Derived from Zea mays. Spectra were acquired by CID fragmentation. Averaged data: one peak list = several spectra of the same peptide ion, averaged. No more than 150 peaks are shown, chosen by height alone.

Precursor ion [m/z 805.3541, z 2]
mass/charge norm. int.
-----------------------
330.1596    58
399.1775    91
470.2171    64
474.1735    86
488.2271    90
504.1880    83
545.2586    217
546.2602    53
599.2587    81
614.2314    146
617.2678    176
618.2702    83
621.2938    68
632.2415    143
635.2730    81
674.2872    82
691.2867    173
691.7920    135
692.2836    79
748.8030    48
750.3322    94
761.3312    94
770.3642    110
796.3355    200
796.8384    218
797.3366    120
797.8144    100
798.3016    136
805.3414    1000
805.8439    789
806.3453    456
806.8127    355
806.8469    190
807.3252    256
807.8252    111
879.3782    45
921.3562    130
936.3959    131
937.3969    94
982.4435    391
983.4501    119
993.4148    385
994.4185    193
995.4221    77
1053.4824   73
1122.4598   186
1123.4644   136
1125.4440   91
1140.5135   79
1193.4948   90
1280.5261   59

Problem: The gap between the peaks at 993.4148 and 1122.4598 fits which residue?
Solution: Measured gap 129.0450 versus residue mass 129.0426: a match to glutamate (E).

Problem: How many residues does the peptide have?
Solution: 15 residues long.

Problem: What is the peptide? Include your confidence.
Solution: IDTSAEGGEENSC[Carbamidomethyl]LK, 99%

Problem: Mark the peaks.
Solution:
p 2+ 805.3414
p 2+ 13C 805.8439
p 2+ 13C2 806.3453
y9 993.4148
p-NH3 2+ 796.8384
p-H2O 2+ 796.3355
y9 13C 994.4185
p 2+ 13C3 806.8469
y10 1122.4598
b6 617.2678
y13 2+ 691.2867
y10 13C 1123.4644
y13 2+ 13C 691.7920
y8 936.3959
p-NH3 2+ 13C 797.3366
y6 750.3322
y8 13C 937.3969
b4-H2O 399.1775
b5 488.2271
y11 1193.4948
b6 13C 618.2702
b7 674.2872
b6-H2O 599.2587
y13 2+ 13C2 692.2836
y9 13C2 995.4221
y5 621.2938
b5-H2O 470.2171
y12 1280.5261
b3 330.1596
y14 2+ 748.8030
y7 879.3782

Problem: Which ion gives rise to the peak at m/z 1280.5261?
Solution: At m/z 1280.5261: y12, corresponding to the last 12 residues (SAEGGEENSCLK), charge 1+.

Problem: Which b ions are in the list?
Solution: b3, b5, b6 and b7.

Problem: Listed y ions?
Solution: y5, y6, y7, y8, y9, y10, y11, y12, y13 and y14.